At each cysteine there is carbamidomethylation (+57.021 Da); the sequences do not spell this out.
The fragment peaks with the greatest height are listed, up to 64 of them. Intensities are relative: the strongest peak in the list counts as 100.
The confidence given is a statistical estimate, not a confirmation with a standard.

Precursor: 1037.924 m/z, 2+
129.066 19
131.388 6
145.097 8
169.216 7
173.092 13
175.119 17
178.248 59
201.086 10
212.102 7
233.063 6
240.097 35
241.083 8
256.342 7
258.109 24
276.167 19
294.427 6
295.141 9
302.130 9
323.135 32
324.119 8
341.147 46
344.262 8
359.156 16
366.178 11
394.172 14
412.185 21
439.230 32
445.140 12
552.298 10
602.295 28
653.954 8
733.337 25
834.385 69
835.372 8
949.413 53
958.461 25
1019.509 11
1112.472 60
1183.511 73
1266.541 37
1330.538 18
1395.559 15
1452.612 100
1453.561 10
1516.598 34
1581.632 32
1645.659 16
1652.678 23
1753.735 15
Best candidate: EQTAEGEM(ox)AYDTMYYTR
Match probability: 99%
Mods: oxidation on M8; Chemical formula: C87H127N21O34S2; Calculated mass: 2073.8296 Da; Matched intensity: 68%; Bond coverage: 14 of 16; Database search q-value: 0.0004; Neutral mass: 2073.833 Da; Residues the ladder does not order: E1-Q2, G6-E7
Peak identities:
y1 175.119
y2 276.167
y3 439.230
y4 602.295
y5 733.337
y6 834.385
y7 949.413
y8 1112.472
y9 1183.511
y10 1330.538
y12 1516.598
y13 1645.659
b2 258.109
b3 359.156
y10-CH4SO 1266.541
y12-CH4SO 1452.612
y15-CH4SO 1753.735
b2-H2O 240.097
b2-NH3 241.083
b3-H2O 341.147
b4-H2O 412.185
int. TA-CO 145.097
int. TA 173.092
int. AE 201.086

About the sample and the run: Sample organism: Moorella thermoacetica ATCC 39073. Conditions of this sample: strain: ATCC 39073. The proteins had been digested by trypsin. The instrument was Orbitrap Fusion Lumos, and the fragmentation method was HCD.